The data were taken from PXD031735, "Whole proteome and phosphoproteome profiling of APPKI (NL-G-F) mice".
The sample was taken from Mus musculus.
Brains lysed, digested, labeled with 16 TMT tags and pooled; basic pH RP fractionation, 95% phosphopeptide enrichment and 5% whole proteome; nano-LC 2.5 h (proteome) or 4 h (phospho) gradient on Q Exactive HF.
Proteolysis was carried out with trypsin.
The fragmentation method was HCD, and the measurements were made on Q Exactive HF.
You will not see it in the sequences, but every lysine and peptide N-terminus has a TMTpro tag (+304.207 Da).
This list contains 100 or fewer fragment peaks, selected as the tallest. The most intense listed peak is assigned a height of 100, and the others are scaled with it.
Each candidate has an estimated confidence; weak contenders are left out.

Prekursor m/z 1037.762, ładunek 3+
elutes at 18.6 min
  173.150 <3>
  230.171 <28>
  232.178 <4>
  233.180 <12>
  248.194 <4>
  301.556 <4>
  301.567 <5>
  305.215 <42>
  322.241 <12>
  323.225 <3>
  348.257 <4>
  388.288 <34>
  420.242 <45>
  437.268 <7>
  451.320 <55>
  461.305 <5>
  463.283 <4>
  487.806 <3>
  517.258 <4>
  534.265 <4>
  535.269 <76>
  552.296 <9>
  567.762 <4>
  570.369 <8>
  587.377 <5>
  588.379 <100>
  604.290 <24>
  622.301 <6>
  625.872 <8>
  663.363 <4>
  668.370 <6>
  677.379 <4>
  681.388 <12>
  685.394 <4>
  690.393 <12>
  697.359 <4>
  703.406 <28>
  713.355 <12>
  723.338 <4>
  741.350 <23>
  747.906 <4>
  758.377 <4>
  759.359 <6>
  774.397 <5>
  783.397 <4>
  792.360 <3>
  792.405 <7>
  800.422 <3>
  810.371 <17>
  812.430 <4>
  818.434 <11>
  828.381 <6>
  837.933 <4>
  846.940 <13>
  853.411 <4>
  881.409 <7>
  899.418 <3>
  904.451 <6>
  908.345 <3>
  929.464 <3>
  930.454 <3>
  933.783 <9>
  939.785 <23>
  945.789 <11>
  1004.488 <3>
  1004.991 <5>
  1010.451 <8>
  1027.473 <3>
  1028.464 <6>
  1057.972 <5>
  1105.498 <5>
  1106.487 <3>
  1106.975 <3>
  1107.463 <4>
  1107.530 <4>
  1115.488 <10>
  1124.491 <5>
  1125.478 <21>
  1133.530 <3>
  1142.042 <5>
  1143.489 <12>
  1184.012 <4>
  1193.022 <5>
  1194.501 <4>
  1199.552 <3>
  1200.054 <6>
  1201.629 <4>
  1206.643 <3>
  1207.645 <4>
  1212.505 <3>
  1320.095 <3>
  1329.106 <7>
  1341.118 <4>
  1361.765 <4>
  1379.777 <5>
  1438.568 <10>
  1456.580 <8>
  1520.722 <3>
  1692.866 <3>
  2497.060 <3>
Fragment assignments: none
Sequence: no confident match